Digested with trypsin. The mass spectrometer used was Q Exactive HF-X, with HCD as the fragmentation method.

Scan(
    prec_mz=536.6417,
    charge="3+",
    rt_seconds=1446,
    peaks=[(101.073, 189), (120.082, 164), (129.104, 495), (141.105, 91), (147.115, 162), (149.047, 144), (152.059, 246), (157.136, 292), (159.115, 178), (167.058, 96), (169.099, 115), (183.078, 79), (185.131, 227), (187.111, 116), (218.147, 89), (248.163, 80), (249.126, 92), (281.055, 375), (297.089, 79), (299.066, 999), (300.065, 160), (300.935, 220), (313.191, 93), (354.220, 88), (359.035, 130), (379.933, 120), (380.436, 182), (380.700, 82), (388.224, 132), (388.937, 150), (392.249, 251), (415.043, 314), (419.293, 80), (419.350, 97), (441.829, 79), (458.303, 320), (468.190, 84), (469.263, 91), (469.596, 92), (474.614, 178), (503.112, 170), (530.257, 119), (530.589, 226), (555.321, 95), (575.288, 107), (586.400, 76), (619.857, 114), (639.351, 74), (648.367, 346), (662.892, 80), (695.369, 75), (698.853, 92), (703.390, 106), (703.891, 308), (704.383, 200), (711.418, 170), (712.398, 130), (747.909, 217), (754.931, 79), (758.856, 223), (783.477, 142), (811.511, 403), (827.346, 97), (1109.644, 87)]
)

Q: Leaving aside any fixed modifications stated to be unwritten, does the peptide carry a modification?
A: The answer is no.

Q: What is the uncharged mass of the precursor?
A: That works out to 1606.903 Da: (m/z − 1.00728) × 3.

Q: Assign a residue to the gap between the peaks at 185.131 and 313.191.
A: Spacing 128.060 -> glutamine (Q), residue mass 128.059.

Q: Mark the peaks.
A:
- 147.115: y1+
- 248.163: y2+
- 458.303: y4+
- 586.400: y5+
- 811.511: y7+
- 619.857: y11++
- 648.367: y12++
- 712.398: y13++
- 747.909: y14++
- 185.131: b2+
- 313.191: b3+
- 129.104: y1-H2O+
- 639.351: y12-H2O++
- 703.390: y13-H2O++
- 703.891: y13-NH3++
- 157.136: a2+
- 354.220: int(PQK)
- 101.073: Q immonium

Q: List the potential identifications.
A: IAQGANNQPQKPLTK - 99%

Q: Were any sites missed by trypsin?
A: No missed sites.

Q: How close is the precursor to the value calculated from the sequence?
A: m/z calculated: 536.6336. Resulting error: +15.0 ppm.

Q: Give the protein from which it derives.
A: HAD-IC family P-type ATPase (MX635_11990, A0AAW8RG08, Carnobacterium divergens), residues 19 to 33; number of other genes with the same peptide: 1.